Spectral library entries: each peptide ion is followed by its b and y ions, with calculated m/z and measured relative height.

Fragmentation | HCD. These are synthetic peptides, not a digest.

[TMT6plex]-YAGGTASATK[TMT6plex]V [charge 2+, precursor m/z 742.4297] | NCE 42
(393.234 100) = b1
(464.271 44) = b2
(475.344 36) = y2
(521.292 20) = b3
(576.392 33) = y3
(578.314 20) = b4
(647.429 21) = y4
(679.361 30) = b5
(683.890 9) = b10(2+)
(734.461 25) = y5
(750.398 25) = b6
(805.498 13) = y6
(837.430 28) = b7
(906.546 4) = y7
(908.468 15) = b8
(963.567 6) = y8
(1009.515 10) = b9
(1020.589 15) = y9
(1091.626 20) = y10

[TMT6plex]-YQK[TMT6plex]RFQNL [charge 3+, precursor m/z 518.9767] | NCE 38
(132.102 22) = y1
(246.145 22) = y2
(393.234 44) = b1
(439.779 100) = b3(2+)
(517.829 22) = b4(2+)
(521.292 22) = b2
(581.848 22) = y7(2+)
(591.363 44) = b5(2+)
(655.393 22) = b6(2+)
(677.373 11) = y5

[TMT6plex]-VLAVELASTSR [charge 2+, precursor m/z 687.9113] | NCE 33
(175.119 30) = y1
(262.151 7) = y2
(329.239 100) = b1
(363.199 3) = y3
(442.323 50) = b2
(450.231 8) = y4
(513.360 42) = b3
(521.268 10) = y5
(612.428 27) = b4
(634.352 36) = y6
(741.471 61) = b5
(763.394 21) = y7
(854.555 20) = b6
(862.463 22) = y8
(925.592 21) = b7
(933.500 38) = y9
(1012.624 8) = b8
(1046.584 68) = y10
(1200.704 3) = b10

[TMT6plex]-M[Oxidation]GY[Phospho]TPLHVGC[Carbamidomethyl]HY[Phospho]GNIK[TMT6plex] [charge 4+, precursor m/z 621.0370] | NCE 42
(376.276 100) = y1
(377.206 5) = b1
(434.227 16) = b2
(489.360 35) = y2
(498.569 5) = y10(3+)
(520.760 15) = y6(2+)
(563.254 17) = b7(2+)
(600.775 4) = y7(2+)
(603.403 17) = y3
(612.788 3) = b8(2+)
(629.286 21) = y8(2+)
(641.299 3) = b9(2+)
(660.424 51) = y4
(677.257 12) = b3
(678.820 18) = y9(2+)
(721.314 6) = b10(2+)
(747.350 14) = y10(2+)
(778.304 25) = b4
(789.843 3) = b11(2+)
(903.454 16) = y5
(988.441 11) = b6
(1257.565 2) = y8

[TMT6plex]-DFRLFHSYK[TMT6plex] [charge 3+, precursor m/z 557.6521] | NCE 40
(324.687 30) = b3(2+)
(345.197 57) = b1
(376.276 64) = y1
(382.219 22) = y4(2+)
(454.763 5) = b5(2+)
(455.753 2) = y5(2+)
(492.266 14) = b2
(512.295 3) = y6(2+)
(523.293 15) = b6(2+)
(539.339 50) = y2
(566.809 10) = b7(2+)
(590.345 7) = y7(2+)
(626.371 100) = y3
(648.367 12) = b3
(663.880 81) = y8(2+)
(761.451 5) = b4
(763.430 29) = y4
(908.519 7) = b5
(910.498 13) = y5
(1023.582 7) = y6
(1045.578 5) = b6

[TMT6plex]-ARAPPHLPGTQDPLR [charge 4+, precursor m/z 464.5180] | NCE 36
(175.119 21) = y1
(193.132 4) = y3(2+)
(229.158 2) = b2(2+)
(264.676 3) = b3(2+)
(287.175 5) = b6(3+)
(288.203 4) = y2
(301.207 1) = b1
(313.203 9) = b4(2+)
(361.729 32) = b5(2+)
(376.228 1) = b9(3+)
(385.256 72) = y3
(409.910 2) = b10(3+)
(430.259 100) = b6(2+)
(442.235 8) = y8(2+)
(443.242 1) = y12(3+)
(457.308 2) = b2
(486.801 26) = b7(2+)
(500.283 8) = y4
(528.346 2) = b3
(535.327 1) = b8(2+)
(563.838 5) = b9(2+)
(614.362 1) = b10(2+)
(628.341 7) = y5
(722.451 4) = b5
(729.389 6) = y6
(786.410 16) = y7
(859.510 6) = b6
(883.463 15) = y8
(972.594 2) = b7

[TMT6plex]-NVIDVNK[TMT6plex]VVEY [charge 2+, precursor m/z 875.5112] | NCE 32
(344.213 31) = b1
(443.282 39) = b2
(556.366 30) = b3
(621.385 58) = b7(2+)
(670.919 95) = b8(2+)
(671.393 96) = b4
(720.453 90) = b9(2+)
(770.461 22) = b5
(784.974 100) = b10(2+)
(884.504 16) = b6
(980.561 23) = y6
(1079.630 52) = y7
(1194.657 33) = y8
(1241.762 3) = b7
(1307.741 34) = y9
(1406.809 13) = y10

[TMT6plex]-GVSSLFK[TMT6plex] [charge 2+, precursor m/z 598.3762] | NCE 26
(287.192 25) = b1
(376.276 54) = y1
(386.260 74) = b2
(473.292 34) = b3
(523.344 49) = y2
(560.324 32) = b4
(636.428 24) = y3
(673.408 42) = b5
(723.460 26) = y4
(810.492 100) = y5
(820.477 33) = b6
(909.561 25) = y6

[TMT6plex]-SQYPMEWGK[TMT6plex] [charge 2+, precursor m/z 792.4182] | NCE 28
(317.202 28) = b1
(376.276 22) = y1
(433.297 36) = y2
(445.261 65) = b2
(488.760 6) = y6(2+)
(570.292 3) = y7(2+)
(608.324 98) = b3
(619.377 47) = y3
(705.377 5) = b4
(748.419 14) = y4
(836.417 9) = b5
(879.460 12) = y5
(965.460 35) = b6
(976.512 100) = y6
(1139.576 18) = y7
(1151.539 10) = b7
(1208.561 4) = b8
(1267.634 7) = y8

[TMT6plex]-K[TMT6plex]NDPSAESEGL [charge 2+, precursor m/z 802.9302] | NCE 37
(132.102 9) = y1
(189.123 14) = y2
(500.795 41) = b5(2+)
(536.314 45) = b6(2+)
(587.428 14) = b1
(600.835 100) = b7(2+)
(644.351 59) = b8(2+)
(701.471 9) = b2
(708.872 45) = b9(2+)
(737.383 27) = b10(2+)
(789.362 14) = y8
(816.498 68) = b3
(1071.620 5) = b6
(1200.662 9) = b7

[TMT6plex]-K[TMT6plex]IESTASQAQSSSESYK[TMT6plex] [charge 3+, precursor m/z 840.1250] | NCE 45
(294.218 21) = b1(2+)
(350.760 13) = b2(2+)
(376.276 93) = y1
(415.281 67) = b3(2+)
(458.797 55) = b4(2+)
(509.321 100) = b5(2+)
(539.339 54) = y2
(544.839 79) = b6(2+)
(587.428 68) = b1
(588.355 55) = b7(2+)
(626.371 75) = y3
(652.385 42) = b8(2+)
(687.903 13) = b9(2+)
(700.512 18) = b2
(751.933 2) = b10(2+)
(755.414 24) = y4
(829.555 34) = b3
(842.446 30) = y5
(916.587 24) = b4
(929.478 27) = y6
(1016.510 30) = y7
(1088.672 22) = b6
(1144.568 6) = y8
(1175.704 20) = b7
(1215.605 6) = y9
(1303.762 9) = b8
(1374.799 3) = b9

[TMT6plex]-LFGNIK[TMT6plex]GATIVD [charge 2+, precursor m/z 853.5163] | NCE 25
(343.254 18) = b1
(566.368 9) = b6(2+)
(630.397 18) = b8(2+)
(680.921 27) = b9(2+)
(737.463 64) = b10(2+)
(786.997 100) = b11(2+)

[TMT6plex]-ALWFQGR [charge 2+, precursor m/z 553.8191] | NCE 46
(175.119 53) = y1
(232.140 15) = y2
(301.207 79) = b1
(360.199 7) = y3
(414.291 100) = b2
(507.267 13) = y4
(600.371 42) = b3
(693.347 11) = y5
(747.439 8) = b4
(806.431 8) = y6

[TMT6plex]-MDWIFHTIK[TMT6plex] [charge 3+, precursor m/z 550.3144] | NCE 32
(361.211 2) = b1
(364.237 34) = y4(2+)
(376.276 35) = y1
(437.771 10) = y5(2+)
(476.238 27) = b2
(489.360 56) = y2
(530.268 23) = b6(2+)
(580.792 20) = b7(2+)
(587.353 6) = y7(2+)
(590.407 100) = y3
(637.334 2) = b8(2+)
(662.317 46) = b3
(727.466 27) = y4
(775.401 63) = b4
(874.535 9) = y5
(922.469 66) = b5
(1059.528 1) = b6